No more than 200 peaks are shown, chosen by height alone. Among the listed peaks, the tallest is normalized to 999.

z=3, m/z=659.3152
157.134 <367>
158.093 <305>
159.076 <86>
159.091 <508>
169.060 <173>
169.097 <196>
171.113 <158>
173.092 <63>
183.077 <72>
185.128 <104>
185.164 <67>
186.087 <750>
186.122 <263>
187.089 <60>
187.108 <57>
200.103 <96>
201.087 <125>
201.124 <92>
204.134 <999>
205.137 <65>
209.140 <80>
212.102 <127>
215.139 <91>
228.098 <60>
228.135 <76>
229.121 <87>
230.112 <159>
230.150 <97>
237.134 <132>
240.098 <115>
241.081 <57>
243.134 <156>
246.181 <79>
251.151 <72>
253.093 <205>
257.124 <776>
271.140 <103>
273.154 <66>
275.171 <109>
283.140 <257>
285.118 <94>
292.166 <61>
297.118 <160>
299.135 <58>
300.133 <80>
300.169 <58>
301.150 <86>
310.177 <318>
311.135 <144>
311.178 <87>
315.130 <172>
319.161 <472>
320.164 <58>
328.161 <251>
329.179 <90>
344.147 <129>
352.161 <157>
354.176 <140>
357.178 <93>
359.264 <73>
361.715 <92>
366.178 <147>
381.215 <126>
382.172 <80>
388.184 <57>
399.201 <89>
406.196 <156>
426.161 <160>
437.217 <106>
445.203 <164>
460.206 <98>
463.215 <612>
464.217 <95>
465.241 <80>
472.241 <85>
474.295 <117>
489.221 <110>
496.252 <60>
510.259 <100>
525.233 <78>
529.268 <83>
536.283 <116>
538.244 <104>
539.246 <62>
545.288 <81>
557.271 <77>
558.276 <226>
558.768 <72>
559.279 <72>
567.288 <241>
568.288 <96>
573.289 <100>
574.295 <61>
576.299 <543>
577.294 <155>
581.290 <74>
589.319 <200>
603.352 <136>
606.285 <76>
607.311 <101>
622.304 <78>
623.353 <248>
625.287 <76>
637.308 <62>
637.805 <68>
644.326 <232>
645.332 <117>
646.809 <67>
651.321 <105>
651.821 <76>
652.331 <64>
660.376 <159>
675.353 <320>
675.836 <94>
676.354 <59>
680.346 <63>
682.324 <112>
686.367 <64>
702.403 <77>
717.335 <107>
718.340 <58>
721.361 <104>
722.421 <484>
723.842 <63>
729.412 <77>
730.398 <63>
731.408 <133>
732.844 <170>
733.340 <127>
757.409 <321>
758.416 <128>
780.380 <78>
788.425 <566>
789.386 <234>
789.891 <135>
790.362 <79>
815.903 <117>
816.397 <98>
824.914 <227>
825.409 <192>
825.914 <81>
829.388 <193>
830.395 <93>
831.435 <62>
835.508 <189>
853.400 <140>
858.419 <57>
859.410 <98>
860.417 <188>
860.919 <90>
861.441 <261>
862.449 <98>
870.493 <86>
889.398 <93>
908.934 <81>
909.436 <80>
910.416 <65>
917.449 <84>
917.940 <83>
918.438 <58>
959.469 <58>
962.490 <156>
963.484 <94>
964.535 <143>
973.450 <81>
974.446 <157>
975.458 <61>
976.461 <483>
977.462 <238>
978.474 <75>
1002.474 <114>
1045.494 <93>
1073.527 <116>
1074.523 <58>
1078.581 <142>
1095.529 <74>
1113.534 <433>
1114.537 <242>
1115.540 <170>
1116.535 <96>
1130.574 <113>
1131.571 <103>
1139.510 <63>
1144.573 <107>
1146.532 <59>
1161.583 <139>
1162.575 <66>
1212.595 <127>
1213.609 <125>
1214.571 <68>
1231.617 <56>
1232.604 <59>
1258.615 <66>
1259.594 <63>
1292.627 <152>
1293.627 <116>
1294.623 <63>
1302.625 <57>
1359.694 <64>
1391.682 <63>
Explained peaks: 159.091: immonium W; 271.140: b3; 292.166: y2-H2O; 300.169: a4; 310.177: y2; 311.135: b4-NH3; 311.178: y2 13C; 328.161: b4; 381.215: y3; 406.196: y6-H2O 2+; 567.288: y4; 568.288: y4 13C; 581.290: y8 2+; 637.805: y9-H2O 2+; 646.809: y9 2+; 682.324: y5; 815.903: y12-H2O 2+; 816.397: y12-H2O 2+ 13C; 824.914: y12 2+; 825.409: y12 2+ 13C; 825.914: y12 2+ 13C2; 829.388: y6; 830.395: y6 13C; 853.400: y13 2+; 908.934: y14-NH3 2+; 909.436: y14-NH3 2+ 13C; 917.449: y14 2+; 976.461: y7; 977.462: y7 13C; 978.474: y7 13C2; 1161.583: y8; 1292.627: y9; 1293.627: y9 13C; 1294.623: y9 13C2; 1391.682: y10
Best match: AAQGQEVMK[+57.0215]FFDWAYK [90%]
Elemental formula: C92H130N22O25S
Backbone bonds with an ion: 12 of 15
From protein: Phosphate-binding protein PstS (pstS, Q1LLB2)
Residues: 289-304
Organism: Cupriavidus metallidurans
Precursor neutral mass: 1974.924 Da

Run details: The analysed material came from Cupriavidus metallidurans CH34. Sample conditions: medium: Tris-buffered mineral salt medium with sodium gluconate. The proteins were cleaved with trypsin. Run on Orbitrap Exploris 480, fragmented with HCD.